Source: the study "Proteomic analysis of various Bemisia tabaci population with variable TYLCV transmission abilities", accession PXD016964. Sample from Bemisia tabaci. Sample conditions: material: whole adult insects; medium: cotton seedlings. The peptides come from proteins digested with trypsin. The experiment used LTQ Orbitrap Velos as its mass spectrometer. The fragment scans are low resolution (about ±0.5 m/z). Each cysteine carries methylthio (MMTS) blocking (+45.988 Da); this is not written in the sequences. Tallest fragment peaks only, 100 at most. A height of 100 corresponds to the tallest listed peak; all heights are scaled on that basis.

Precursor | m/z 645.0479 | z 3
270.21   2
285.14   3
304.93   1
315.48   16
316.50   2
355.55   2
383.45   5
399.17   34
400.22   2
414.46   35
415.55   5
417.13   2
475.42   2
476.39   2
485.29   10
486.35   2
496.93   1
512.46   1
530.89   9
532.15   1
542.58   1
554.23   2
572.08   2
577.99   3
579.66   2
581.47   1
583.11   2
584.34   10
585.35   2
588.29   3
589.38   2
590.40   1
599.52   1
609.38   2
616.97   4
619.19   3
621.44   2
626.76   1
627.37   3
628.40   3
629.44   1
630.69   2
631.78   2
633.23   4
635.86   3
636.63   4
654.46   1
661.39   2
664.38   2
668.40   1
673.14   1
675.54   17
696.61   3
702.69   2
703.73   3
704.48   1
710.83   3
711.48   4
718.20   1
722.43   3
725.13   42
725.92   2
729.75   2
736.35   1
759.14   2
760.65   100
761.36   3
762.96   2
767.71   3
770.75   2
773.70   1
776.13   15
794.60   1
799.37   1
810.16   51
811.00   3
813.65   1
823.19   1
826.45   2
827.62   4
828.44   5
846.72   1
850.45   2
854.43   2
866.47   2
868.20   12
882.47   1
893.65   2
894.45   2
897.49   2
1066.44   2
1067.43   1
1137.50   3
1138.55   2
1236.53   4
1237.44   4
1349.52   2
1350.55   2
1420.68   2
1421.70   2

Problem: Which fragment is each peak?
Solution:
- b3, 270.21
- y3, 315.48
- b4, 383.45
- y4, 414.46
- y4 13C, 415.55
- y5, 485.29
- y5 13C, 486.35
- y11²⁺, 577.99
- y6, 584.34
- y6 13C, 585.35
- b12²⁺, 619.19
- b13²⁺, 675.54
- b7, 722.43
- b14²⁺, 725.13
- b15²⁺, 760.65
- y15²⁺, 776.13
- b16²⁺, 810.16
- y8, 826.45
- y17²⁺, 868.20

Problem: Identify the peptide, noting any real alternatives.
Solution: VVALPELGAWAELVAVPAK (probable)

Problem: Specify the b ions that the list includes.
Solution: b3, b4, b7, b12, b13, b14, b15 and b16.

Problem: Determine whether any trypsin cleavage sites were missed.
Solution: Missed cleavages: none.

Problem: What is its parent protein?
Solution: Enoyl reductase (ER) domain-containing protein (BEMITA_LOCUS11031, A0A9P0F530), residues 120 to 138.